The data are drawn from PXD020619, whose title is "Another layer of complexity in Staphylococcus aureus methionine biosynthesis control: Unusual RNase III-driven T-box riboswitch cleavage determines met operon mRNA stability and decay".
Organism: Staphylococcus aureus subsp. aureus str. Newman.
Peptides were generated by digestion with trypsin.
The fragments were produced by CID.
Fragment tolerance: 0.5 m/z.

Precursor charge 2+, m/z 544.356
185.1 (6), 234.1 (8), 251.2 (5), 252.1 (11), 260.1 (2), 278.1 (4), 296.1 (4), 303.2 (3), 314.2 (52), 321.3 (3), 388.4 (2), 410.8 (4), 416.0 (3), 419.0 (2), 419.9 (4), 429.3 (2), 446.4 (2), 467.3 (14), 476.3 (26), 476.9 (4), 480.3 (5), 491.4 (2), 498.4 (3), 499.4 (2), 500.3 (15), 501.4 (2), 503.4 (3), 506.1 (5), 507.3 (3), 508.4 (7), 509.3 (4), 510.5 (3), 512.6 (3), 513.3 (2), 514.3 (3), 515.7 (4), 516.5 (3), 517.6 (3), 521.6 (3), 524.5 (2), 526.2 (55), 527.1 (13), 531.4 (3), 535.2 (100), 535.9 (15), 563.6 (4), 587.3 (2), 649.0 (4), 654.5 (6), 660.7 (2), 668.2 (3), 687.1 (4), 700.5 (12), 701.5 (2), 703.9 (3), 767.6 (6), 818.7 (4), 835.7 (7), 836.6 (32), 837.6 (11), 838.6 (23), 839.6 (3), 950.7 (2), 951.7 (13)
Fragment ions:
252.1 y2
388.4 y3
654.5 y5
767.6 y6
838.6 y7
419.9 y7++
951.7 y8
476.3 y8++
321.3 b3
563.6 b5
700.5 b6
836.6 b7
508.4 y4-NH3
303.2 b3-H2O
467.3 b8++ or y8-H2O++
535.2 precursor-H2O++
701.5 b6 M+1
837.6 b7 M+1
839.6 y7 M+1
Proposed sequence: K[+8.0142]LALEHK[+8.0142]PK[+8.0142] [confident, 99%]
Monoisotopic mass: 1086.6976 Da
Explained intensity: 50%
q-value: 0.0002
Organism: Staphylococcus aureus
Precursor neutral mass: 1086.697 Da